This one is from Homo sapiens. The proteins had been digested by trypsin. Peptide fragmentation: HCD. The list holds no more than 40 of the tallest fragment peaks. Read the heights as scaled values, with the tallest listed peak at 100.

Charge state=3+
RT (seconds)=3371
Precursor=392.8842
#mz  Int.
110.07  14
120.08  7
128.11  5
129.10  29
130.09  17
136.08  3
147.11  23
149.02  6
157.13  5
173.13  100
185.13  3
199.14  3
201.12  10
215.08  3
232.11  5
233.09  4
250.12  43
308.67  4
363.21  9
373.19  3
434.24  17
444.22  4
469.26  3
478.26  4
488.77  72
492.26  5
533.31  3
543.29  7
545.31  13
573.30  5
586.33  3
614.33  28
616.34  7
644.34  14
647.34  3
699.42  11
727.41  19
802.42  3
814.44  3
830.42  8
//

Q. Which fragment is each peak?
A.
y1-H2O+	129.10
y1-NH3+	130.09
y1+	147.11
int(AI-CO)	157.13
a2+	173.13
int(AI)	185.13
b2+	201.12
y2-H2O+	232.11
y2-NH3+	233.09
y2+	250.12
y3+	363.21
int(SRE)	373.19
y4+	434.24
y9++	488.77
y5+	533.31
y10++	545.31
b5+	573.30
a6+	616.34
b6+	644.34
b8+	814.44

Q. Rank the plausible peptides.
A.
1) SLSREAVAICK [very high]

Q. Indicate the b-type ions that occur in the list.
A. b2, b5, b6 and b8.

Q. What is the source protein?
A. Protein kinase C gamma type (PRKCG, P05129), residues 577 to 587.